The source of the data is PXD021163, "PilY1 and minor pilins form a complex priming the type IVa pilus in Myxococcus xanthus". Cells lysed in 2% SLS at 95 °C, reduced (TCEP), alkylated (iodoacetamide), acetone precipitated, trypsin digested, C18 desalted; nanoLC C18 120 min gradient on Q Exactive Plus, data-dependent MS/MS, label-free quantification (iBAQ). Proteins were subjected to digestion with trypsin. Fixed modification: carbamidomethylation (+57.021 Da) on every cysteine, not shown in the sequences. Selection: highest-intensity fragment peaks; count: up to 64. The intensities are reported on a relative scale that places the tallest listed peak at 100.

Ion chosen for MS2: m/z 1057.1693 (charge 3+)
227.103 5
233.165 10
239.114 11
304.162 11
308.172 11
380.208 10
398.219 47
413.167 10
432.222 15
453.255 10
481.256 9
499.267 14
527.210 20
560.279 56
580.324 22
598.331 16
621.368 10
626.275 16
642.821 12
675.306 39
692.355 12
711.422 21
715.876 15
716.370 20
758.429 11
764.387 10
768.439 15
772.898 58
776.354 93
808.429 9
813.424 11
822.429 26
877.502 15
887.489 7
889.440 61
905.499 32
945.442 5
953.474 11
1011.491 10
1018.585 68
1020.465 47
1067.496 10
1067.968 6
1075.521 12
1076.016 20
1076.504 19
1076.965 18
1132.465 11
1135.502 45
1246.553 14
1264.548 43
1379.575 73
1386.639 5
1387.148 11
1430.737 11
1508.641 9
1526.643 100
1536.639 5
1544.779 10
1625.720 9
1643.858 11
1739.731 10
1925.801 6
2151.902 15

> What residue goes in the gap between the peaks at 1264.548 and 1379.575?
Gap 115.027: aspartate (D), residue mass 115.027.

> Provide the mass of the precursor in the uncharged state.
Mass (neutral) 3168.486 Da, computed as (m/z − 1.00728) × 3.

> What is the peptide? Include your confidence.
1. LFHTVLGHLPEGENVFDEDMLTDQQER | 0.99

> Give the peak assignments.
{"y_12": 1526.643, "y_6": 776.354, "y_11": 1379.575, "b_9": 1018.585, "y_7": 889.440, "b_14 2+": 772.898, "y_4": 560.279, "b_3": 398.219, "y_8": 1020.465, "y_9": 1135.502, "y_10": 1264.548, "y_5": 675.306, "b_8": 905.499, "b_15 2+": 822.429, "b_5-H2O": 580.324, "b_6": 711.422, "int. PEGEN": 527.210, "b_19 2+ 13C": 1076.016, "b_5": 598.331, "int. PEGENV": 626.275, "b_13 2+": 715.876, "y_18": 2151.902, "a_8": 877.502, "y_3": 432.222, "b_7": 768.439, "b_4": 499.267, "y_10-H2O": 1246.553, "b_19 2+": 1075.521, "y_2": 304.162, "b_15": 1643.858, "b_15-H2O 2+": 813.424, "b_13": 1430.737, "int. LGH": 308.172, "y_24 2+ 13C": 1387.148, "b_17 2+": 953.474, "int. HT": 239.114, "y_14": 1739.731, "int. PEGE": 413.167, "b_14-NH3 2+": 764.387, "b_3-H2O": 380.208, "b_8 2+": 453.255, "a_2": 233.165, "b_14": 1544.779, "b_4-H2O": 481.256, "y_12-H2O": 1508.641, "y_13": 1625.720, "b_8-H2O": 887.489, "y_16": 1925.801, "int. PE": 227.103, "y_24 2+": 1386.639}